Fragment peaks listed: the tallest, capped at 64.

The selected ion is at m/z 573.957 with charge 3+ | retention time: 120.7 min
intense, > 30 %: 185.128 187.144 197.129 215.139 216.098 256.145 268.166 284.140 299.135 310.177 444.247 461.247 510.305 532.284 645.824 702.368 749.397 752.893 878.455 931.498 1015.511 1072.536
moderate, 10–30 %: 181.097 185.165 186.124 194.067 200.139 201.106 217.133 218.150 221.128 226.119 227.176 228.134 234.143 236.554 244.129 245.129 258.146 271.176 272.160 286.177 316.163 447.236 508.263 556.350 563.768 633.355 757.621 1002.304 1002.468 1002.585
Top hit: SGATLAFGHGFNIHYK
How sure: 99%
Mods: none | Cleavages seen: 8 of 15 | Protein: Ketol-acid reductoisomerase (NADP(+)) (ilvC, Q8KER7) | Protein positions: 99-114 | Observed mass: 1718.849 Da | Residues the ladder does not order: S1-A3, A6-F7, G10-I13, Y15-K16
Fragment ions:
b3: 216.098
internal ATL-H2O: 268.166
internal ATL: 286.177
b4-H2O: 299.135
y2: 310.177
y3: 447.236
y8++: 508.263
y11++: 645.824
y12++: 702.368
y13++: 752.893
y7: 878.455
y8: 1015.511
y9: 1072.536

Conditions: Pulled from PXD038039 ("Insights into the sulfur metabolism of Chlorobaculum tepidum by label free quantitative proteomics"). Species of origin: Chlorobaculum tepidum TLS. Recorded for this sample: material: whole cell lysate; time: 40 hours post incubation. Digested with trypsin. Ion dissociation was performed by HCD.